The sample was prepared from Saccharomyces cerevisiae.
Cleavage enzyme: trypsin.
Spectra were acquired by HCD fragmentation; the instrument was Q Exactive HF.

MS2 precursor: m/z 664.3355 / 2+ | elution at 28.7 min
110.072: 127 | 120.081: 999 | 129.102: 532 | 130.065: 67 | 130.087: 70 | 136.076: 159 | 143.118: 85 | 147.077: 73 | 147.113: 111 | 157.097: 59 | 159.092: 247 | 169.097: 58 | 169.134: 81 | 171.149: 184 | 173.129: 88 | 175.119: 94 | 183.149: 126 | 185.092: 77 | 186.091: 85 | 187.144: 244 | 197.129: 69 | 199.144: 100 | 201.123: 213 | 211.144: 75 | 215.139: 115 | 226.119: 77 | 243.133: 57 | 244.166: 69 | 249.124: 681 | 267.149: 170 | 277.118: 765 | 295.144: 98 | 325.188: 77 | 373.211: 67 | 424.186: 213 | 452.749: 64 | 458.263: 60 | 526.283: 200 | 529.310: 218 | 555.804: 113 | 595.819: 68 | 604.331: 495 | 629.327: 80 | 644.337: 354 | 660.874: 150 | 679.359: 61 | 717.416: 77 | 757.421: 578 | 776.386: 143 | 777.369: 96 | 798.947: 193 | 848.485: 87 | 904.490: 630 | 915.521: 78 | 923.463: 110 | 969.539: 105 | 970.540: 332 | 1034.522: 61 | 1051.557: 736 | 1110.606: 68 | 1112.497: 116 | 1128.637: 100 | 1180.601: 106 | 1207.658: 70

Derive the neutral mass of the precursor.
In daltons, 1326.656, from (m/z − 1.00728) × 2.

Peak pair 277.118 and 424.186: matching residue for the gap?
The match is phenylalanine (F): gap 147.068, residue mass 147.068.

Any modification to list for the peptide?
No, nothing to report.

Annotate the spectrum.
imm(F) at 120.081 | b(2) at 277.118 | y(8) at 1051.557 | a(2) at 249.124 | y(7) at 904.490 | y(6) at 757.421 | y(1)-H2O at 129.102 | y(5) at 644.337 | y(4) at 529.310 | b(3) at 424.186 | y(8)++ at 526.283 | int. FF-CO at 267.149 | y(1) at 147.113 | y(9) at 1180.601 | int. FF at 295.144 | y(1)-NH3 at 130.087 | y(3) at 373.211 | y(7)++ at 452.749

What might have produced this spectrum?
#1 FEFFIDRPEK, very high

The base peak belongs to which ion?
m/z 120.081 = imm(F); the immonium ion of phenylalanine.

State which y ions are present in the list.
y1, y3, y4, y5, y6, y7, y8 and y9.

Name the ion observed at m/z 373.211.
The signal at m/z 373.211 is annotated y(3): the last 3 residues (PEK), charge 1+.